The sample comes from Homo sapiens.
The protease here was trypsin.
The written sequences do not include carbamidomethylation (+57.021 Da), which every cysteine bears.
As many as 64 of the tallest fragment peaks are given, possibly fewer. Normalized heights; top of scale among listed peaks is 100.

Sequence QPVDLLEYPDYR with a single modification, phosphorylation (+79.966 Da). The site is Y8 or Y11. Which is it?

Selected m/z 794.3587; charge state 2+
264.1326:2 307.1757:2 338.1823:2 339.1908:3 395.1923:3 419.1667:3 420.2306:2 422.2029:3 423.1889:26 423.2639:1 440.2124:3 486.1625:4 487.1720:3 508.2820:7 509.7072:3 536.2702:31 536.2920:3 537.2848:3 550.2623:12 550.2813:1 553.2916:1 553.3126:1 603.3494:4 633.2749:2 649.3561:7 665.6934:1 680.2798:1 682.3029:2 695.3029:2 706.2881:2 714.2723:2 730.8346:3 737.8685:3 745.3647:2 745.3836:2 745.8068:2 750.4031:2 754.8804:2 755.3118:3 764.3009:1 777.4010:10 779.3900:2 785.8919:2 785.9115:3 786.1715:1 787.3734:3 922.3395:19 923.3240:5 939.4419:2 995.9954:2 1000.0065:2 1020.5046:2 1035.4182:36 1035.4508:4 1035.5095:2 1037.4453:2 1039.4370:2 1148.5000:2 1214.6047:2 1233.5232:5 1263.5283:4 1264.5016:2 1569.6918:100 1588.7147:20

Y8 fits y2+ at 338.1823 and y4+ at 550.2623; the alternative, Y11, fails to. Y8 is the modified position, so the peptide reads QPVDLLEY[+79.9663]PDYR.

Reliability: 0.99
Ion assignments: 338.18 y2+, 550.26 y4+, 922.34 y6+, 1035.42 y7+, 1148.50 y8+, 1263.53 y9+, 440.21 b4+, 307.18 b3-H2O+, 422.20 b4-H2O+, 423.19 b4-NH3+, 536.27 b5-NH3+, 649.36 b6-NH3+, 745.36 parent-H3PO4++, 486.16 internal-LEY[+79.9663]